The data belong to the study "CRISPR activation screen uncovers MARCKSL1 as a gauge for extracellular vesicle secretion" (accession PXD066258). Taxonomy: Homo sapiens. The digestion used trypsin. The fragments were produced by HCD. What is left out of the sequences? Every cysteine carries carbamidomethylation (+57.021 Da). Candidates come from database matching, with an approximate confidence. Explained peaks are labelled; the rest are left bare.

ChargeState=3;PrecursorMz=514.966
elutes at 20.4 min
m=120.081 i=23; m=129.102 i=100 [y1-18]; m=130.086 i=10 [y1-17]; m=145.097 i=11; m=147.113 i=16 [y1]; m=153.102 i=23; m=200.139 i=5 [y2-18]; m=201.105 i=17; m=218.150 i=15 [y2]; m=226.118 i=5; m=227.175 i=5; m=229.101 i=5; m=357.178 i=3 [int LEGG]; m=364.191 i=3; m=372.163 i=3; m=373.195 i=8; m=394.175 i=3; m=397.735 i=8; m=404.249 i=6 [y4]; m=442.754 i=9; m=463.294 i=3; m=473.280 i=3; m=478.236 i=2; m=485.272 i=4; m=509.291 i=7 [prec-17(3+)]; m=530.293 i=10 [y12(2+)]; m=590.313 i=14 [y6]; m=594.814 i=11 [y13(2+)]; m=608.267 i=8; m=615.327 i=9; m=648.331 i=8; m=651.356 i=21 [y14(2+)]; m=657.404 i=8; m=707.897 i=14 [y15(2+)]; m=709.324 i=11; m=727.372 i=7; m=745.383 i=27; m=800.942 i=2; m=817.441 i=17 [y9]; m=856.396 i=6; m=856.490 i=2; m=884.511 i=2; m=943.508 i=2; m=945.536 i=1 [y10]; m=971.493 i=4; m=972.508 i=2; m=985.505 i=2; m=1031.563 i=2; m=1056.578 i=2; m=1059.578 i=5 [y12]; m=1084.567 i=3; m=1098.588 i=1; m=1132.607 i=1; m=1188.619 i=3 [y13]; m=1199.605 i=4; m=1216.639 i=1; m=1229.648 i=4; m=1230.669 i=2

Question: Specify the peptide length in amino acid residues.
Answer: 16 residues.

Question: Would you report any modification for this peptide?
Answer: No, none.

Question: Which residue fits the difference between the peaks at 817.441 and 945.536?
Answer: The peaks are 128.095 apart, matching lysine (K) with residue mass 128.095.

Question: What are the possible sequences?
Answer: KLLEGGKGGIADSVAK
Match confidence: confident

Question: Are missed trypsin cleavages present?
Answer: The peptide has 2, after K1 and K7.

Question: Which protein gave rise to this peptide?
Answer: Rab3 GTPase-activating protein non-catalytic subunit (RAB3GAP2, Q9H2M9), residues 929 to 944.

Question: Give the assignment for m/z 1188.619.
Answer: m/z 1188.619 is labelled y13, which refers to the last 13 residues (EGGKGGIADSVAK), charge 1+.